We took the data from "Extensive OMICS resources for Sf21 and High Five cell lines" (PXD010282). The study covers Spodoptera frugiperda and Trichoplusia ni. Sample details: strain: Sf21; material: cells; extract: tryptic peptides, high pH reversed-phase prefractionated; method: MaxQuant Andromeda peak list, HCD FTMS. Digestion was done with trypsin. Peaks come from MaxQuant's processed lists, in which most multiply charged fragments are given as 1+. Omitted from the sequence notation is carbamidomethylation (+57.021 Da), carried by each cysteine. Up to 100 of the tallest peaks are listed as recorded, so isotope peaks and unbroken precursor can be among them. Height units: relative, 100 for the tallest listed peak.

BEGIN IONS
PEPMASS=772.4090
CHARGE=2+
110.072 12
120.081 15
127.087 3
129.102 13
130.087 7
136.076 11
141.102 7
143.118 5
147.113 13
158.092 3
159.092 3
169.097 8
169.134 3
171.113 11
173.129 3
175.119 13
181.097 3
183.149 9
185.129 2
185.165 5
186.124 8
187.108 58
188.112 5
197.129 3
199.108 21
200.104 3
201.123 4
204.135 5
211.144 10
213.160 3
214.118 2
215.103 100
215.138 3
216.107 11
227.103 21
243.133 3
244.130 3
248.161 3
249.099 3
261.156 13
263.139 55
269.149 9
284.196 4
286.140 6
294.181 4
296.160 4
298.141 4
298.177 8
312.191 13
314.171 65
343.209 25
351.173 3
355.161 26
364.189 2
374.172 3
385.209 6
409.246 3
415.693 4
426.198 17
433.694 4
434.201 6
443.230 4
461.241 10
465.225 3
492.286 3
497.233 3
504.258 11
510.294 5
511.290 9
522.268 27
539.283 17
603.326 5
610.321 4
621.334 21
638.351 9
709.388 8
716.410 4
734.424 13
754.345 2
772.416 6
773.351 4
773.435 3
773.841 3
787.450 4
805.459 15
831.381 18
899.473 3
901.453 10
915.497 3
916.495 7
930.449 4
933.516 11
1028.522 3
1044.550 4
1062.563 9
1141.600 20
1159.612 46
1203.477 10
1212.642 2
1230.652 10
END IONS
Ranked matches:
1) DVVAPEQALVAW[Trp->Kynurenin]GGK - 90%
Mods: oxidation to kynurenine on W12
Calculated monoisotopic mass: 1542.8042 Da
Mass error: -0.5 ppm
Bonds covered: 12 of 14
Protein match: Motile sperm domain-containing protein 2-like (LOC118281058, A0A2H1WZP6)
Species: Spodoptera frugiperda
Observed mass: 1542.803 Da
Residues the ladder does not order: D1-V2, A11-W12
Peak labels:
m/z 215.103: b2
m/z 314.171: b3
m/z 187.108: a2
m/z 1159.612: y11
m/z 522.268: y5
m/z 355.161: int. PEQ
m/z 621.334: y6
m/z 199.108: int. PE-CO
m/z 227.103: int. PE
m/z 1141.600: y11-H2O
m/z 426.198: int. APEQ
m/z 539.283: int. PEQAL
m/z 805.459: y8
m/z 261.156: y3
m/z 129.102: y1-H2O
m/z 147.113: y1
m/z 734.424: y7
m/z 171.113: int. VA
m/z 933.516: y9
m/z 216.107: b2 M+1
m/z 1230.652: y12
m/z 638.351: int. PEQALV
m/z 1062.563: y10
m/z 186.124: y2-H2O
m/z 169.097: int. AP
m/z 141.102: int. AP-CO
m/z 916.495: y9-NH3
m/z 130.087: y1-NH3
m/z 385.209: b4
m/z 434.201: y4-NH3
m/z 188.112: a2 M+1
m/z 143.118: int. VA-CO
m/z 204.135: y2
m/z 185.165: int. LV-CO
m/z 296.160: b3-H2O
m/z 1044.550: y10-H2O
m/z 298.141: int. APE
m/z 284.196: int. ALV
m/z 244.130: y3-NH3
m/z 200.104: int. QA
m/z 213.160: int. LV
m/z 159.092: W immonium
m/z 1212.642: y12-H2O
m/z 185.129: int. AL